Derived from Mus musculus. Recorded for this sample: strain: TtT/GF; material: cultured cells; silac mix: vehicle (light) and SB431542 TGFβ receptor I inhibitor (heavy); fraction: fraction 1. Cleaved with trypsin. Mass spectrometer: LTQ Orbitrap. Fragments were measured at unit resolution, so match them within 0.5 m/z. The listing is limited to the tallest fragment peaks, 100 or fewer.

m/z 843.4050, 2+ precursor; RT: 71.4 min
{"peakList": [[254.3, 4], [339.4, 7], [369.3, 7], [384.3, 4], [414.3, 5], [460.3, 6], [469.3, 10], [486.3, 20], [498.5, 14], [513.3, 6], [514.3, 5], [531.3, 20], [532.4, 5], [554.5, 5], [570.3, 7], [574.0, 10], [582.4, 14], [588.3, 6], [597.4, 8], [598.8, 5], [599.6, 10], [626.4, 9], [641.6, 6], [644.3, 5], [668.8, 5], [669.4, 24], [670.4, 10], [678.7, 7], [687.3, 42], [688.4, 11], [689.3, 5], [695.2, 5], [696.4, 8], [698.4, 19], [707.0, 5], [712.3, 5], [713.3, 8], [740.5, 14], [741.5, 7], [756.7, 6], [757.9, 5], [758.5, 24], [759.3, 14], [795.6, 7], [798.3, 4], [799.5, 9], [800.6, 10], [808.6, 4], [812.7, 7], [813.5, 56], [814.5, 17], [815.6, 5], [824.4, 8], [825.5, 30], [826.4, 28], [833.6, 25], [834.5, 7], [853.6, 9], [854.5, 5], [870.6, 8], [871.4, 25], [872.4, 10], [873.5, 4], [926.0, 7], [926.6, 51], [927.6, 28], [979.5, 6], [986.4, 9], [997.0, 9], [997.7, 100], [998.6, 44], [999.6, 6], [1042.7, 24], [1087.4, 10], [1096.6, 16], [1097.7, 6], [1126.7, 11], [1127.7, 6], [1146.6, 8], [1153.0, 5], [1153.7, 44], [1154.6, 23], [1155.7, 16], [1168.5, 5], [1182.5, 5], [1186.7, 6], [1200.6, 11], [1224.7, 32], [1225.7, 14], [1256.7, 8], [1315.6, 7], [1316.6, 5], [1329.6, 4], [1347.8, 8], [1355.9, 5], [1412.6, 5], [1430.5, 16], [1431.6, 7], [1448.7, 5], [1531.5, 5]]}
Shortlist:
  DENATLDGGDVLFTGR[Label:13C(6)] [high]
Modifications: a heavy SILAC label on R16 | Chemical formula: C64[13C]6H110N20O28 | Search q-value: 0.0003 | Source protein: N(G),N(G)-dimethylarginine dimethylaminohydrolase 1 (Ddah1, Q9CWS0) | Location: 121-136 | Protein's organism: Mus musculus | Residues the ladder does not order: D1-A4, G15-R16
Annotated peaks:
813.5  y7
1042.7  y10
531.3  b5
486.3  y4
698.4  y6
814.5  y7+i
1155.7  y11
759.3  b7
582.4  y5-NH3
1200.6  b12
469.3  y4-NH3
1087.4  b11
599.6  y5
853.6  y8-NH3
626.4  b6-H2O
870.6  y8
1347.8  b13
1256.7  y12
795.6  y7-H2O
513.3  b5-H2O
854.5  y8-NH3+i
532.4  b5+i
1182.5  b12-H2O
1448.7  b14
644.3  b6
798.3  b8-H2O
1329.6  b13-H2O